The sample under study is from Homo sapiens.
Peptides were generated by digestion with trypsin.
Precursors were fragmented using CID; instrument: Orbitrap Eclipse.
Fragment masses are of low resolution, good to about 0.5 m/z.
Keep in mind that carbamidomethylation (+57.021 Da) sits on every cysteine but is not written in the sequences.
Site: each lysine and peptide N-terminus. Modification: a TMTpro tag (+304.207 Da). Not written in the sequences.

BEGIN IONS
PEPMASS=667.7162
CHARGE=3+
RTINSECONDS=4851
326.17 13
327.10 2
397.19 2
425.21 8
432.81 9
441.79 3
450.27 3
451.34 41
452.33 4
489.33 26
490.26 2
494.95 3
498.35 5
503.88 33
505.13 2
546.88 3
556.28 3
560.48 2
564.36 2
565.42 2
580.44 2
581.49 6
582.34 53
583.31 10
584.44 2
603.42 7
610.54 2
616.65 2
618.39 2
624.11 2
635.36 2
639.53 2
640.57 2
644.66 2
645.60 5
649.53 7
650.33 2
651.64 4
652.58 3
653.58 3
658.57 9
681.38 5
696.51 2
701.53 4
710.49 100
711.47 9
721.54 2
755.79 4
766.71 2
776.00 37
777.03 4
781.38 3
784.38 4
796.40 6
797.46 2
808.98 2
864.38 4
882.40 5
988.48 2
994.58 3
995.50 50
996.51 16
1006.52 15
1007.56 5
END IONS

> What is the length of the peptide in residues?
It contains 13 residues.

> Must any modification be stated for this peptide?
Negative.

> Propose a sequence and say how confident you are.
QGGSFTLPLDVMK - almost certain

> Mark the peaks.
432.81 [b6-18^2+]; 441.79 [b6^2+]; 451.34 [y1]; 452.33 [y1 M+1]; 489.33 [b7-18^2+]; 498.35 [b7^2+]; 503.88 [y6^2+]; 546.88 [b8^2+]; 560.48 [y7^2+]; 582.34 [y2]; 583.31 [y2 M+1]; 603.42 [b9^2+]; 681.38 [y3]; 710.49 [b11^2+]; 776.00 [b12^2+]; 781.38 [b5]; 796.40 [y4]; 797.46 [y4 M+1]; 864.38 [b6-18]; 882.40 [b6]; 995.50 [b7]; 996.51 [b7 M+1]; 1006.52 [y6]; 1007.56 [y6 M+1]

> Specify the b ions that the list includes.
b5, b6, b7, b8, b9, b11 and b12.

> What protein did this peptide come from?
Microtubule-associated protein 2 (MAP2, P11137), residues 318 to 330.